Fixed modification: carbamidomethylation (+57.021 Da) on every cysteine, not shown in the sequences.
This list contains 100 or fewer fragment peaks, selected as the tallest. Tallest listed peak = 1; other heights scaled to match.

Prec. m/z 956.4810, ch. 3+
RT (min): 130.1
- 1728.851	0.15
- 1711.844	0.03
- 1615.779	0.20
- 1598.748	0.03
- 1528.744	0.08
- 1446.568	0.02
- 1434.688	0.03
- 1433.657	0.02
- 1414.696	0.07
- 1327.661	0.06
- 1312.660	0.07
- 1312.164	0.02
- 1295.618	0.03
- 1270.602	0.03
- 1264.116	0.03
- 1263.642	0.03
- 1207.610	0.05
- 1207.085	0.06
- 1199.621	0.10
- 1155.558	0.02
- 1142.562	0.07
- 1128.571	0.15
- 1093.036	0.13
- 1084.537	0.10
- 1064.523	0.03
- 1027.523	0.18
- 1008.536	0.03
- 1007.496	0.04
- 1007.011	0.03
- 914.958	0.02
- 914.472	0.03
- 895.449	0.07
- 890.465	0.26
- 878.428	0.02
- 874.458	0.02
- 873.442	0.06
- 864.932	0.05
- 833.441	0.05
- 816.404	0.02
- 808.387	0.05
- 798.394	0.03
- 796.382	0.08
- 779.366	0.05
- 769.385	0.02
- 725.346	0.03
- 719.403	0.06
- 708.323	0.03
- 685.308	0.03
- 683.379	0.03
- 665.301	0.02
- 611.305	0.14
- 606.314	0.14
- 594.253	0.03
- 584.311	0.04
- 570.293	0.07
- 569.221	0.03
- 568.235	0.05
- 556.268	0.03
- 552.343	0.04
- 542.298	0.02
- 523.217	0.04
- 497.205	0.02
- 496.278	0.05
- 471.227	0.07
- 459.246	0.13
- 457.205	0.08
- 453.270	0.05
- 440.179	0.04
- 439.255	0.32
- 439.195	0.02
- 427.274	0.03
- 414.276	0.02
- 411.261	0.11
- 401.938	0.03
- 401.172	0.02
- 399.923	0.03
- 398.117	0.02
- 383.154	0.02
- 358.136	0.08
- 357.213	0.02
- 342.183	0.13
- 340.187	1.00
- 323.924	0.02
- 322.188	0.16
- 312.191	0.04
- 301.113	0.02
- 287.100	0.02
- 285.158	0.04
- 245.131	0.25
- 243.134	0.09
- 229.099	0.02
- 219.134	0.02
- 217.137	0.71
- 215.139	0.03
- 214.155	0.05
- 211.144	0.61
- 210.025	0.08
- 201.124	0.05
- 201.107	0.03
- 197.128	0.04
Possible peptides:
- IMPLEVGDNAVLSNSQATHGNLFHFR - 0.99
Molecular formula: C126H195N37O38S; Calculated monoisotopic mass: 2866.4184 Da; Share of listed intensity explained: 76%; Source protein: Ribosomal protein S9 (LtaPh_2314400, A0A640KID9); Position in protein: 62-87; Observed mass: 2866.421 Da; Order not fixed by the main ion series: I1-M2, N9-A10, F25-R26
Marked peaks:
* 201.107 = int(MP-CO)
* 201.124 = int(LS)
* 211.144 = int(PL)
* 215.139 = int(LE-CO)
* 217.137 = a2
* 229.099 = int(MP)
* 243.134 = int(LE)
* 245.131 = b2
* 285.158 = int(NAV)
* 287.100 = int(GDN)
* 301.113 = int(DNA)
* 322.188 = y2
* 340.187 = int(PLE)
* 342.183 = b3
* 358.136 = int(GDNA)
* 439.255 = int(PLEV)
* 459.246 = y3
* 471.227 = int(MPLE)
* 496.278 = int(PLEVG)
* 556.268 = y9-NH3(2+)
* 584.311 = b5
* 606.314 = y4
* 611.305 = int(PLEVGD)
* 683.379 = b6
* 719.403 = y5
* 808.387 = y14(2+)
* 816.404 = y6-NH3
* 833.441 = y6
* 864.932 = y15(2+)
* 873.442 = y7-NH3
* 890.465 = y7
* 914.472 = y16(2+)
* 1007.011 = y18(2+)
* 1027.523 = y8
* 1064.523 = y19(2+)
* 1093.036 = y20(2+)
* 1128.571 = y9
* 1142.562 = y21(2+)
* 1199.621 = y10
* 1207.085 = y22(2+)
* 1263.642 = y23(2+)
* 1312.164 = y24(2+)
* 1327.661 = y11
* 1414.696 = y12
* 1528.744 = y13
* 1598.748 = y14-NH3
* 1615.779 = y14
* 1711.844 = y15-NH3
* 1728.851 = y15

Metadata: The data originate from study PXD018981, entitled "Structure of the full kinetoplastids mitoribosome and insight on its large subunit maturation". The study covers Leishmania tarentolae and Trypanosoma cruzi cruzi. Enzyme used for proteolysis: trypsin. Run on Q Exactive.